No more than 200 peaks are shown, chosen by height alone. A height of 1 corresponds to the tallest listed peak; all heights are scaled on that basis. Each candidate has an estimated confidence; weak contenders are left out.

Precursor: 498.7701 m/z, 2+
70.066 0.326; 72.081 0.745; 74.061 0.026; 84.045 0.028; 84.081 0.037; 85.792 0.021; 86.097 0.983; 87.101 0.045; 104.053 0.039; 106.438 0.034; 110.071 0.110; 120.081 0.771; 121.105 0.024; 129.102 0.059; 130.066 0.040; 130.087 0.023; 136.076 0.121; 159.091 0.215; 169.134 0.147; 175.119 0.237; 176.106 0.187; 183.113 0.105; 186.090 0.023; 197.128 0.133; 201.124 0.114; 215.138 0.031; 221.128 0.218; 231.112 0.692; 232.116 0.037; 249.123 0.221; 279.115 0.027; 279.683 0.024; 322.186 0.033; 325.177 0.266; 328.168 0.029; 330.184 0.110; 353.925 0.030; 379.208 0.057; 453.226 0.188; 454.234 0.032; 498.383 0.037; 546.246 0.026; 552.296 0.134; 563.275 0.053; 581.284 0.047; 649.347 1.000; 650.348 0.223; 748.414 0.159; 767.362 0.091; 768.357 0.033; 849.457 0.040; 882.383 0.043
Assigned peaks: immonium P = 70.066, immonium V = 72.081, immonium T = 74.061, immonium M = 104.053, immonium F = 120.081, int(VP-CO) = 169.134, y1 = 175.119, int(TV-H2O) = 183.113, int(VP) = 197.128, int(TV) = 201.124, a2 = 221.128, b2-H2O = 231.112, b2-H2O isotope = 232.116, b2 = 249.123, int(MF) = 279.115, y2 = 322.186, y5^2+ = 325.177, int(PVM) = 328.168, b3-H2O = 330.184, y3 = 453.226, y4 = 552.296, y5 = 649.347, y5 isotope = 650.348, y6 = 748.414, y7 = 849.457
Candidate peptides:
  FTVPVMFR 99%
Mass error: -0.6 ppm | Bond coverage: 7 of 7 | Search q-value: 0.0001 | Precursor neutral mass: 995.526 Da

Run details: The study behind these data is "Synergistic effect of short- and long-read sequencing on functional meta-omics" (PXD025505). The digesting enzyme was trypsin. Acquisition was done on Q Exactive HF.